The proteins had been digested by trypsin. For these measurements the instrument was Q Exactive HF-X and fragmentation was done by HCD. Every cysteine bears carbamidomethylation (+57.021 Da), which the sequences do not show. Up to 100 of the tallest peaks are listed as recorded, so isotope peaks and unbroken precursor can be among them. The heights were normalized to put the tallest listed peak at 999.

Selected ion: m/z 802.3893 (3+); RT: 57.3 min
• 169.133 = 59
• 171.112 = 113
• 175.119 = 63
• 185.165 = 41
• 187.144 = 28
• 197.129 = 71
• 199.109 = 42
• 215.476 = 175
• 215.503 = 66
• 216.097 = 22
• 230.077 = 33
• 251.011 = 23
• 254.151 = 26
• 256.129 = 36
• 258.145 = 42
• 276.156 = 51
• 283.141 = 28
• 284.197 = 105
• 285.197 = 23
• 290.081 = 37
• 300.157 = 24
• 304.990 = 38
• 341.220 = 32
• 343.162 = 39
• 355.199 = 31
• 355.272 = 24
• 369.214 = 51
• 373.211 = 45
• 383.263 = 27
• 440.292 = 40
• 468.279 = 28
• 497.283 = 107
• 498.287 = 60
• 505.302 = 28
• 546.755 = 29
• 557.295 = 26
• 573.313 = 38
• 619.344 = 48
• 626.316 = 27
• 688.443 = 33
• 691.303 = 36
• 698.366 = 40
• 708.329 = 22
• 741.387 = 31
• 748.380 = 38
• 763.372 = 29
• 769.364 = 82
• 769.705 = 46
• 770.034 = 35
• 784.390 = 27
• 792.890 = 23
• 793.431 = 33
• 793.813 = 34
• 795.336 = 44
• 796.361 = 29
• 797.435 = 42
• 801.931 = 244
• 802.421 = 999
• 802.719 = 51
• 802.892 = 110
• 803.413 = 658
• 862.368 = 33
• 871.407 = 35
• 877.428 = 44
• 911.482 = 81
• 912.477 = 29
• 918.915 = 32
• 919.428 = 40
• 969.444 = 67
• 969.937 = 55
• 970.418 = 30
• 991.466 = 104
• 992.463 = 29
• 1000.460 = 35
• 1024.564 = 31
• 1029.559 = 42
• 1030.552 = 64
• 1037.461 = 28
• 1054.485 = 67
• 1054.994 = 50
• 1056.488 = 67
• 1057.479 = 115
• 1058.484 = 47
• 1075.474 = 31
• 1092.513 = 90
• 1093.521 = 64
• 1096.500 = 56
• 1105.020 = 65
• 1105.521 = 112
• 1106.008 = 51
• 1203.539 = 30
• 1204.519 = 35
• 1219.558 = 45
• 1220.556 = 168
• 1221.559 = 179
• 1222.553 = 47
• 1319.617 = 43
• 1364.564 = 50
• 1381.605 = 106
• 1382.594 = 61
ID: VPTGLTIDNLCETNEENTKEK (prob. 99%)
Mods: only the fixed ones
Molecular formula: C99H165N27O40S
Explained intensity: 35%
Backbone bonds with an ion: 18 of 20
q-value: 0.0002
Observed mass: 2404.146 Da
Stretches of unproven order: T18-K19, E20-K21
Marked peaks: 1221.56 y10, 1105.52 y19 2+ 13C, 1381.61 y11, 991.47 y8, 1092.51 y9, 769.36 y20 3+, 911.48 b9, 197.13 b2, 969.44 y16 2+, 1056.49 b19-H2O 2+, 1054.49 y18 2+, 1105.02 y19 2+, 1093.52 y9 13C, 169.13 a2, 1096.50 y19-NH3 2+, 969.94 y16 2+ 13C, 369.21 int PTGL, 276.16 y2, 1364.56 y11-NH3, 1054.99 y18 2+ 13C, 619.34 y5, 1222.55 y10 13C, 769.71 y20 3+ 13C, 373.21 int TGLT, 877.43 y7, 797.44 b8, 258.15 y2-H2O, 343.16 int IDN, 748.38 y6, 256.13 int PTG, 691.30 y11 2+, 1204.52 y10-NH3, 770.03 y20 3+ 13C2, 862.37 y14 2+, 918.92 y15 2+, 1075.47 y9-NH3, 355.20 b4, 1024.56 b10, 1203.54 y10-H2O, 992.46 y8 13C, 796.36 y13-NH3 2+, 546.76 y9 2+, 505.30 y4, 468.28 b5